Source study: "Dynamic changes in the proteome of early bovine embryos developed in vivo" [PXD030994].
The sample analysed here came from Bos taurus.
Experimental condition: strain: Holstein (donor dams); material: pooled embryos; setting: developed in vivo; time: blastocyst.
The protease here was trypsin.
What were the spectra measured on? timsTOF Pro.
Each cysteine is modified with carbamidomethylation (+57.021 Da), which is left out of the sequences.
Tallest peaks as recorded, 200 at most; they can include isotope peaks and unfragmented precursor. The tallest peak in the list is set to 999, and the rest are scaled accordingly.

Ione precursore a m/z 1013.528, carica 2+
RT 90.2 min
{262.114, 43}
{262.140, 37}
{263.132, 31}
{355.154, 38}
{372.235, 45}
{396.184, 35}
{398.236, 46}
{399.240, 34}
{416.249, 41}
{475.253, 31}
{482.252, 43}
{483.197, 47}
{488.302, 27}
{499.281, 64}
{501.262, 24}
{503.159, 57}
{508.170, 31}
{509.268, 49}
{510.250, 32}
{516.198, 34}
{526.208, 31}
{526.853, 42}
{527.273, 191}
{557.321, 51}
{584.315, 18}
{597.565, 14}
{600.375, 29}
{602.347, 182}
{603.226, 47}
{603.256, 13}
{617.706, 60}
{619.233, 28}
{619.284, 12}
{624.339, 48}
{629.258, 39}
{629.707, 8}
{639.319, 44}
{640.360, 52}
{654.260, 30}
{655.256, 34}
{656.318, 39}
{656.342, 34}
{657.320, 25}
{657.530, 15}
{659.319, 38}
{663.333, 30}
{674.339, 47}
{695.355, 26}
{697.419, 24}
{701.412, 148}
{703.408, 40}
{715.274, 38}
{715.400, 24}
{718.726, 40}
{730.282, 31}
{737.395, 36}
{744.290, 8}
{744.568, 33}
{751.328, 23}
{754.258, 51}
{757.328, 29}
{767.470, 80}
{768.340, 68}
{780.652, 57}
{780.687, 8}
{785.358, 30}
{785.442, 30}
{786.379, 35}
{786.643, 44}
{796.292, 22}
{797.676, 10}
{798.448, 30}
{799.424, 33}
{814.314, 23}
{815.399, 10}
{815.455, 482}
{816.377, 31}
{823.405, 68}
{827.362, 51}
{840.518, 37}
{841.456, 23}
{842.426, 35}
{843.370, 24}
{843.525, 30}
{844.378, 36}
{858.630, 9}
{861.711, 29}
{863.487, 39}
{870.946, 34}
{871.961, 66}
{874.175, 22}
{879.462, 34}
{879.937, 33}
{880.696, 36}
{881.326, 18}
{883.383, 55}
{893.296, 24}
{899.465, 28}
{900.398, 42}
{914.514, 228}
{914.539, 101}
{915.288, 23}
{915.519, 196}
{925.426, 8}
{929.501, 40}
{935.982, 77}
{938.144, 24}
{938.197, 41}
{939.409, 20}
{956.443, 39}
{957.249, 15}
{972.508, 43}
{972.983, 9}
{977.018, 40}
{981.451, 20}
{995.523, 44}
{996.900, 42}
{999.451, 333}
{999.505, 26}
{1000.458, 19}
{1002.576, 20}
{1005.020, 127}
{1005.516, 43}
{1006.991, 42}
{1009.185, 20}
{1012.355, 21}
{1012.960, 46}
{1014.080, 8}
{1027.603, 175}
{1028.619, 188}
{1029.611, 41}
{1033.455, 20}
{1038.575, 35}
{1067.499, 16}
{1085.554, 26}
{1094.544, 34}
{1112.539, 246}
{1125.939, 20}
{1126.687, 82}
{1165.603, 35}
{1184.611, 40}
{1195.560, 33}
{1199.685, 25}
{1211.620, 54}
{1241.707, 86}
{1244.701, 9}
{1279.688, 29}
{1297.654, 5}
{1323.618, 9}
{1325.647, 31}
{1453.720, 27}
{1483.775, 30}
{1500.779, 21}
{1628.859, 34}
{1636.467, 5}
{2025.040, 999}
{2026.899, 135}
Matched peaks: 262.14: y2, 488.30: y4, 602.35: y5, 701.41: y6, 815.46: y7, 914.54: y8, 1027.60: y9, 1126.69: y10, 1241.71: y11, 1628.86: y14, 398.24: b4, 527.27: b5, 656.32: b6, 785.36: b7, 900.40: b8, 999.45: b9, 1112.54: b10, 1211.62: b11, 1325.65: b12, 798.45: y7-17, 509.27: b5-18, 510.25: b5-17, 768.34: b7-17, 883.38: b8-17, 981.45: b9-18, 1094.54: b10-18, 499.28: a5, 1297.65: a12, 1005.02: parent-17^2, 503.16: internal-EEED, 657.32: b6 M+1, 1000.46: b9 M+1, 1005.52: parent-17^2 M+1
Likeliest peptide: GVLQEEEDVLVNVNLLDK
Confidence in the match: 99%
PTMs: none
Molecular formula: C88H148N22O32
Share of listed intensity explained: 35%
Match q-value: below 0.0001
Taxon: Bos taurus
Order taken from the database: G1-Q4, D17-K18